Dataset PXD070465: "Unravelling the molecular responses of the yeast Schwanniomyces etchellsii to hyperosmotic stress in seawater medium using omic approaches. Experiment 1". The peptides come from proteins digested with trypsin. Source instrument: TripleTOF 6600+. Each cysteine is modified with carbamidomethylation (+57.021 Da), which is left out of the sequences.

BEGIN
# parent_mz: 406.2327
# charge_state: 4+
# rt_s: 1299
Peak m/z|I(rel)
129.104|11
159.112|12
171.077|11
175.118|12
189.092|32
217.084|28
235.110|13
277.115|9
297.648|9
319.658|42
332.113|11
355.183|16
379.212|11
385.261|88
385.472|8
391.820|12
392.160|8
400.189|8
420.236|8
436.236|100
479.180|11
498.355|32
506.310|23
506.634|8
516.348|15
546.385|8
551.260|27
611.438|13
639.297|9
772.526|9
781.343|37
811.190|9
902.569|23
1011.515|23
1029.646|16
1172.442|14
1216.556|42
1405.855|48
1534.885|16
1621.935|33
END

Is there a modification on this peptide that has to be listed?
None to report.

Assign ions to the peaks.
175.118: y1
385.261: y3
498.355: y4
611.438: y5
902.569: y8
1405.855: y12
1534.885: y13
217.084: b2
332.113: b3
479.180: b4
1011.515: b9
189.092: a2

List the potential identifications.
SEDFIKPGHILPLR, 99%

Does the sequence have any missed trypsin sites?
Zero missed sites.

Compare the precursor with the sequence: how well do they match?
A theoretical m/z of 406.2320 puts the error at +1.8 ppm.

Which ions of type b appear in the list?
b2, b3, b4 and b9.